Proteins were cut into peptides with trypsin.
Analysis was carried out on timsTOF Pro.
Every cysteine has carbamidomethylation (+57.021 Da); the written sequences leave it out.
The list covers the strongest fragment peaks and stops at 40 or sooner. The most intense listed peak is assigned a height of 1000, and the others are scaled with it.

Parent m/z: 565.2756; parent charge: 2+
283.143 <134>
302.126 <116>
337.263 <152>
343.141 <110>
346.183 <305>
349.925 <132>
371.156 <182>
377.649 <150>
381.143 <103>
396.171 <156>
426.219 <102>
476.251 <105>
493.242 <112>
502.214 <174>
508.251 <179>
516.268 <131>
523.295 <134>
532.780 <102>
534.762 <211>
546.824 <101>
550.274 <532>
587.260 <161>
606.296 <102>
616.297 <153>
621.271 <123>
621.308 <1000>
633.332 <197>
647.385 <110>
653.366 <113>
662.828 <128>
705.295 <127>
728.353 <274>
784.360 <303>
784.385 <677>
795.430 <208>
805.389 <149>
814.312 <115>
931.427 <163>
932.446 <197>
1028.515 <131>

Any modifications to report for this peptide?
No, there is none to report.

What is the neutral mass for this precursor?
Computed: 1128.537 Da. Method: (m/z − 1.00728) × 2.

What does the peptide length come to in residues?
Its length is 10 residues.

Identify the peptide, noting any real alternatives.
TPFYAGFGNR
ID confidence: 99%

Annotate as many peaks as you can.
346.183 y3+; 493.242 y4+; 550.274 y5+; 621.308 y6+; 784.360 b7+; 784.385 y7+; 931.427 y8+; 1028.515 y9+

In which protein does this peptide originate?
Nuclear elongation and deformation protein 1 (ned1, Q9UUJ6), residues 499 to 508.

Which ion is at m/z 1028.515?
The annotation at m/z 1028.515 is y9+, which stands for the last 9 residues (PFYAGFGNR), charge 1+.

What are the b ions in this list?
b7.

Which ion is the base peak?
mz=621.308; ion=y6+; description=the last 6 residues (AGFGNR), charge 1+